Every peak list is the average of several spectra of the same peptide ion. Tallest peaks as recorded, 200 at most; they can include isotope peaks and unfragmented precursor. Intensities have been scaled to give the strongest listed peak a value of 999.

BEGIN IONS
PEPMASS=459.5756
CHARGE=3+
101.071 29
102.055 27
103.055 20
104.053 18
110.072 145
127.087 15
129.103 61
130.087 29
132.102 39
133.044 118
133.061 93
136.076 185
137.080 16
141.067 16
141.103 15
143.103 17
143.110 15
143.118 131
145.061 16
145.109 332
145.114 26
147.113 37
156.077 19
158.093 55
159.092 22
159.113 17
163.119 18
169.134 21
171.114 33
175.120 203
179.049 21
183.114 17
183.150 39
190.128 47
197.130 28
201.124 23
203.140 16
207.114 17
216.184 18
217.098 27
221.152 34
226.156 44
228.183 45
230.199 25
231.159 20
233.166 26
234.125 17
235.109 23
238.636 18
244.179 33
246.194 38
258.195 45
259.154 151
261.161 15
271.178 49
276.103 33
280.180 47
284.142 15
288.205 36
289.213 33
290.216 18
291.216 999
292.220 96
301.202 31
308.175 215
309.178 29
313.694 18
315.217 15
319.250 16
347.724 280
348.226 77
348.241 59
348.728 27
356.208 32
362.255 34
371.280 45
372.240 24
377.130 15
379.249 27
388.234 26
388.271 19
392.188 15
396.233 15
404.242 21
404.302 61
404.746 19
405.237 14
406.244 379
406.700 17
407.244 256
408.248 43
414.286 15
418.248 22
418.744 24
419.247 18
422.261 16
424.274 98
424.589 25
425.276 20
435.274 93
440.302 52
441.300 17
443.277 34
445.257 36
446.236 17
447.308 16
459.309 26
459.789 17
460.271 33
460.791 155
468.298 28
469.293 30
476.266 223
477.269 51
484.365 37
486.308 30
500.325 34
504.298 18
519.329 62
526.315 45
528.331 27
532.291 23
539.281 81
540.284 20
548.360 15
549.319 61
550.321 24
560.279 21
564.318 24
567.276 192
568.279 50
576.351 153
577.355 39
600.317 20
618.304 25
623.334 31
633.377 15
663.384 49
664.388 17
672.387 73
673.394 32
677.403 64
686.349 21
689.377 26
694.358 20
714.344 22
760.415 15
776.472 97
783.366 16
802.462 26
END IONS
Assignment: (+144.10)-YVC(+57.02)FSGLDK(+144.10) (confidence 0.99)
Modified residues: an iTRAQ 4-plex tag on the N-terminus, carbamidomethylation on C3 and an iTRAQ 4-plex tag on K9; Theoretical neutral mass: 1375.7050 Da; Share of listed intensity explained: 38%; Bond coverage: 7 of 8; Order not shown by the fragments: V2-C3
Annotation: imm. C(cam) at 133.044; imm. Y at 136.076; imm. Y M+1 at 137.080; tag ion at 145.109; a1+ at 280.180; y1+ at 291.216; y1+ M+1 at 292.220; b1+ at 308.175; b1+ M+1 at 309.178; a2+ at 379.249; y2-H2O+ at 388.234; y2+ at 406.244; y3+ at 519.329; a3+ at 539.281; a3+ M+1 at 540.284; b3+ at 567.276; b3+ M+1 at 568.279; y4+ at 576.351; y4+ M+1 at 577.355; y5+ at 663.384; y5+ M+1 at 664.388; a4+ at 686.349; b4+ at 714.344; b5-H2O+ at 783.366

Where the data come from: The sample is from Plasmodium falciparum. Fragmentation by HCD.